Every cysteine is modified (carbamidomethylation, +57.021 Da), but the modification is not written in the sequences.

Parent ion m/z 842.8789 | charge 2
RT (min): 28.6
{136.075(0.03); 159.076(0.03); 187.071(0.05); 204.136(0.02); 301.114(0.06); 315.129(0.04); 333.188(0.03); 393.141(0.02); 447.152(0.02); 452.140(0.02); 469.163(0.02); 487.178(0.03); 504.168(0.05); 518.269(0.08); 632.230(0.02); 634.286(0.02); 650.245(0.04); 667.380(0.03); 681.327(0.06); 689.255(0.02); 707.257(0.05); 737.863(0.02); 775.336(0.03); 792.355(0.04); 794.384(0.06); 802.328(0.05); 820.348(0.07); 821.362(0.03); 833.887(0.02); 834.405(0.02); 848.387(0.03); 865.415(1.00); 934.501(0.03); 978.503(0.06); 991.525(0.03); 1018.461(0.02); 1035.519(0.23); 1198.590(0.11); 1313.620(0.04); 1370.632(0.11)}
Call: GEQGDYGIP[+15.9949]AYGQTGR - moderate, 75%
Fragment matches: 865.415 is y8; 1035.519 is y10; 1370.632 is y13; 1198.590 is y11; 518.269 is y5; 820.348 is b8; 301.114 is internal QGD; 978.503 is y9; 681.327 is y6; 187.071 is b2; 802.328 is b8-H2O; 707.257 is b7; 315.129 is b3; 792.355 is a8; 1313.620 is y12; 650.245 is b6; 487.178 is b5; 159.076 is a2; 848.387 is y8-NH3; 333.188 is y3; 136.075 is Y immonium; 632.230 is b6-H2O; 469.163 is b5-H2O; 634.286 is internal P[+15.9949]AYGQT; 689.255 is b7-H2O; 393.141 is internal GDYG

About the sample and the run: Sample source (organism): Rattus norvegicus. Sample details: material: decellularized polycaprolactone fiber reinforced biotube. Digestion protease: trypsin. Run on Orbitrap Fusion, fragmented with HCD.